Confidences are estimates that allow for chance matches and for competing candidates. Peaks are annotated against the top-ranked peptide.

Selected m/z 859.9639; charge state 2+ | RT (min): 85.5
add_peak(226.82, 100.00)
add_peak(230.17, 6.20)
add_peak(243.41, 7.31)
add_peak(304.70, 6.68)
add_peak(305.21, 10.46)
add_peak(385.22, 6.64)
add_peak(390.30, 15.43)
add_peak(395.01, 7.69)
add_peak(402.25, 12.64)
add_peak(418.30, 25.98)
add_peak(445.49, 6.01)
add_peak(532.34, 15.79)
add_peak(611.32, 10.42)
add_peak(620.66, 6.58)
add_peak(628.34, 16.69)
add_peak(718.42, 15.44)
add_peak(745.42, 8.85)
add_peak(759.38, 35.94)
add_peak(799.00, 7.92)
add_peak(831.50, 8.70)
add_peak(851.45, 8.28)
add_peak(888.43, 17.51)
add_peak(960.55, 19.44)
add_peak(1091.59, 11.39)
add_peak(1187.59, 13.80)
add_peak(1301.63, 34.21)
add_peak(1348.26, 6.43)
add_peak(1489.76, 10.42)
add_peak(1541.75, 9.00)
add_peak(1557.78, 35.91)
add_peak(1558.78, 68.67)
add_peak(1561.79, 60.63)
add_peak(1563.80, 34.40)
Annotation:
402.25	y3 +NIR
628.34	y5 +PE
759.38	y6 +M
888.43	y7 +E
1187.59	y9 +WL
1301.63	y10 +N
418.30	b1 +(tmtpro)-I
532.34	b2 +N
718.42	b3 +W
831.50	b4 +L
960.55	b5 +E
1091.59	b6 +M
385.22	y3-NH3
611.32	y5-NH3
390.30	a1
851.45	precursor-NH3++
305.21	tag ion
Proposed peptide: (tmtpro)-INWLEMPENIR, probability 0.99
Modifications: a TMTpro tag on the N-terminus
Formula: C71[13C]7H124N18[15N]2O21S
Calculated monoisotopic mass: 1717.9146 Da
Mass error: -0.8 ppm
Bonds covered: 7 of 10
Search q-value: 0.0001
Precursor neutral mass: 1717.913 Da
Residues whose order the peaks leave open: P7-E8, N9-R11

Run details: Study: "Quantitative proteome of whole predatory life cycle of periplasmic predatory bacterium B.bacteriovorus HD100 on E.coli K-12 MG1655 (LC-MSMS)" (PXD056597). Biological source: Bdellovibrio bacteriovorus HD100. The sample: strain: HD100 and K-12 MG1655; material: cell pellet; genotype: wild type; medium: Ca/HEPES buffer. enzyme=trypsin. Recorded on Orbitrap Fusion Lumos.